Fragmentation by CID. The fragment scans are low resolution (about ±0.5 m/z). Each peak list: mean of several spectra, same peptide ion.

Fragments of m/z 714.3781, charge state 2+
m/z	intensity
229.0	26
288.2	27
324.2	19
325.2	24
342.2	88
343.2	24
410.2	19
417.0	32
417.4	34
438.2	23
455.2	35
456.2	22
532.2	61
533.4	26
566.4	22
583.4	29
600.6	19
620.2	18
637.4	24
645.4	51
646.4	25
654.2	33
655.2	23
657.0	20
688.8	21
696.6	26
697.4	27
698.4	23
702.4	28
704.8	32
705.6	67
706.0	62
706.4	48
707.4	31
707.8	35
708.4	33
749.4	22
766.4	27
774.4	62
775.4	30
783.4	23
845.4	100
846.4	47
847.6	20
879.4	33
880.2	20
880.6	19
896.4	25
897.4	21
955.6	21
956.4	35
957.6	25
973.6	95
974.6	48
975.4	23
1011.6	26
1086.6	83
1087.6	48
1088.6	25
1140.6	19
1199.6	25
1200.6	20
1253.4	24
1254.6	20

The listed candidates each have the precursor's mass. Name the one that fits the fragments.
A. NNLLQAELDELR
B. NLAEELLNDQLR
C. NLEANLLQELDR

A; NNLLQAELDELR. Count the b and y ions that match: 21 for A, 9 for B and 7 for C.

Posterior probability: 0.99
What each peak is:
ion	m/z
b(2)	229.0
y(2)	288.2
b(3)-H2O	324.2
b(3)-NH3	325.2
b(3)	342.2
y(3)	417.4
b(4)-NH3	438.2
b(4)	455.2
y(4)	532.2
b(5)-NH3	566.4
b(5)	583.4
y(10)++	600.6
b(6)-NH3	637.4
y(5)	645.4
y(5) isotope	646.4
b(6)	654.2
precursor-H2O++	705.6
b(7)-NH3	766.4
y(6)	774.4
y(6) isotope	775.4
b(7)	783.4
y(7)	845.4
y(7) isotope	846.4
b(8)	896.4
y(8)	973.6
y(8) isotope	974.6
b(9)	1011.6
y(9)	1086.6
y(9) isotope	1087.6
b(10)	1140.6
y(10)	1199.6
y(10) isotope	1200.6